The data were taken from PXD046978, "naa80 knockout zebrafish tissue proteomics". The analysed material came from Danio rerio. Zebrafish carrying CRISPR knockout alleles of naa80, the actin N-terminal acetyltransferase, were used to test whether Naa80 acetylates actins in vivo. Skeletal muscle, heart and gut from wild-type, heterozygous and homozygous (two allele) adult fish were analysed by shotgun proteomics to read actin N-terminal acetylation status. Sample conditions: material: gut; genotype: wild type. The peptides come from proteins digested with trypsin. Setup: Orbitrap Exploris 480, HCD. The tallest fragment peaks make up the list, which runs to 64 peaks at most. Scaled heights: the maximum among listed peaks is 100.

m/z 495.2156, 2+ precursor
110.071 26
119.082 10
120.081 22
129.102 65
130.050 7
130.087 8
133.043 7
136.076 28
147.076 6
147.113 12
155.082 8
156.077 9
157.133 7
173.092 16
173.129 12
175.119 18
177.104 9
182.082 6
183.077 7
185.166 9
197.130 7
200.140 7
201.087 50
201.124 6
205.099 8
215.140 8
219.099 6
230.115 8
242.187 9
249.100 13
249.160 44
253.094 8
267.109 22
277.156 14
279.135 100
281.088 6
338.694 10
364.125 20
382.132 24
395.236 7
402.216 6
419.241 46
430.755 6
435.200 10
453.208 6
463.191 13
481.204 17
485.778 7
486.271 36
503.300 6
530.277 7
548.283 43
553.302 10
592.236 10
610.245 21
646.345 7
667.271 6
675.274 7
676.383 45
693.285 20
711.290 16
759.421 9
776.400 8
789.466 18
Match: EHDVETPY (secure, 99%)
Modifications: none; Formula: C43H60N10O17; Calculated monoisotopic mass: 988.4138 Da; Explained intensity: 33%; Bonds covered: 6 of 7; Taxon: Danio rerio; Observed mass: 988.417 Da
Fragment assignments: 110.071 [H immonium], 136.076 [Y immonium], 182.082 [y1], 249.100 [b2-H2O], 267.109 [b2], 279.135 [y2], 364.125 [b3-H2O], 382.132 [b3], 453.208 [a4], 463.191 [b4-H2O], 481.204 [b4], 592.236 [b5-H2O], 610.245 [b5], 693.285 [b6-H2O], 711.290 [b6]